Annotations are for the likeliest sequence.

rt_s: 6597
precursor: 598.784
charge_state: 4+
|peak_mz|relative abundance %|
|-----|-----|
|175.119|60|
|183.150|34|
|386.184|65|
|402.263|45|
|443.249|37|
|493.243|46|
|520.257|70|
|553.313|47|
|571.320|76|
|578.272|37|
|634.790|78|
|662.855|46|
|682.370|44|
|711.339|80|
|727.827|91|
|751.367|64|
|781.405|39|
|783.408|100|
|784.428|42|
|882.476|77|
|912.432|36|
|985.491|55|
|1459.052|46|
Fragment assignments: 175.12 -> y1 +R; 402.26 -> y3 +AR; 520.26 -> y8++; 634.79 -> y10++ +ND; 727.83 -> y11++ +W; 386.18 -> b3 +THF; 711.34 -> b6 +PLD
Proposed peptides:
- THFPLDVQWNDLDYMDARR, 0.90
Modified residues: none
Explained intensity: 37%
Bond coverage: 7 of 18
Species: Mus musculus
Neutral mass: 2391.107 Da

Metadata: Species sampled: Mus musculus. The digesting enzyme was trypsin. Fragmentation: HCD; instrument: Orbitrap Exploris 480.